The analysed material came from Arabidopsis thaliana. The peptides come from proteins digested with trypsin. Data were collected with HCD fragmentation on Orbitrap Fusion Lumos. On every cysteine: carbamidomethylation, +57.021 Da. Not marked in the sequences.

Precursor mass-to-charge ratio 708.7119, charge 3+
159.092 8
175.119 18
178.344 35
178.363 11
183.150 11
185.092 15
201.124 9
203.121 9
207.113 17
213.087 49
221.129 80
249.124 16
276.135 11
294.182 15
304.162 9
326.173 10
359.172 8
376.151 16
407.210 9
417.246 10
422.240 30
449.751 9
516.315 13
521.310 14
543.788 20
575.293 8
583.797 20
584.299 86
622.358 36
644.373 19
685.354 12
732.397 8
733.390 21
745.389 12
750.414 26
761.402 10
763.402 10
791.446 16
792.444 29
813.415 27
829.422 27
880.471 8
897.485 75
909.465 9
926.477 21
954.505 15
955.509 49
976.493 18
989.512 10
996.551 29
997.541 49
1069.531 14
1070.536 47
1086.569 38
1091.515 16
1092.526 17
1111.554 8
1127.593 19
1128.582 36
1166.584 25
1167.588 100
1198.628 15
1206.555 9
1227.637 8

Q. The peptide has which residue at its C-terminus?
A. It is lysine (K).

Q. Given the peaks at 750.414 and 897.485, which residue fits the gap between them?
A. The difference is 147.071, which corresponds to phenylalanine (F), residue mass 147.068.

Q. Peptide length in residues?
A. 19 residues.

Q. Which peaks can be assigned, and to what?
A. 294.18 [y2 +FK] | 422.24 [y4 +GA] | 521.31 [y5 +V] | 622.36 [y6 +T] | 750.41 [y7 +Q] | 897.49 [y8 +F] | 996.55 [y9 +V] | 1127.59 [y10 +M] | 1198.63 [y11 +A] | 685.35 [b6] | 813.42 [b7 +Q] | 407.21 [b7 2+] | 997.54 [b9 +LA] | 1128.58 [b10 +M] | 1227.64 [b11 +V] | 989.51 [b18 2+] | 732.40 [y7-H2O] | 733.39 [y7-NH3] | 909.47 [b8-NH3] | 1111.55 [b10-NH3] | 276.14 [internal-GAF]

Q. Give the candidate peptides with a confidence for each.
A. {"VKEEAQQLAMVFQTVGAFK": 0.99}
Further peaks fit a co-eluting peptide: TFPDYFQVLER, 2+, precursor 707.86. Ions: 175.12 [y1] | 249.12 [b2] | 304.16 [y2] | 417.25 [y3] | 516.32 [y4] | 644.37 [y5] | 791.45 [y6] | 954.51 [y7] | 1069.53 [y8] | 1166.58 [y9]